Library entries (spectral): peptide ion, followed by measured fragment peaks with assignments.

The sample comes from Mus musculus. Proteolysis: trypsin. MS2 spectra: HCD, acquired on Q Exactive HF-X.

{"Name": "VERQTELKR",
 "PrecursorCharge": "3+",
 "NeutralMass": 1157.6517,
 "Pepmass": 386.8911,
 "ions": [[84.045, 30.3, "immonium E-H2O"], [84.081, 54.7, "immonium K-NH3"], [86.097, 15.1, "immonium L/I"], [101.072, 17.3, "immonium Q"], [102.055, 9.6, "immonium E"], [129.103, 37.3], [147.113, 7.2], [175.119, 30.1, "y1"], [201.124, 6.1, "a2"], [208.653, 14.2, "y3^2"], [216.099, 8.7], [244.094, 7.4], [244.165, 10.3], [303.215, 14.4, "y2"], [321.724, 16.0], [322.226, 100.0], [338.530, 16.9], [375.552, 8.8], [377.763, 22.0], [381.227, 44.3], [416.298, 21.3, "y3"], [451.284, 14.9], [451.754, 16.2], [457.267, 9.1, "y7-NH3^2"], [465.779, 20.4, "y7^2"], [485.274, 9.1], [507.293, 15.0], [512.781, 6.3], [513.279, 7.3, "b4"], [515.805, 43.1], [521.294, 17.1, "y8-H2O^2"], [521.791, 17.7, "y8-NH3^2"], [530.299, 66.6, "y8^2"], [545.340, 8.0, "y4"], [554.296, 9.0], [571.322, 9.4], [572.312, 7.1], [589.331, 11.3], [700.365, 7.6], [743.363, 6.8, "b6"]]}
Estimated probability: 0.99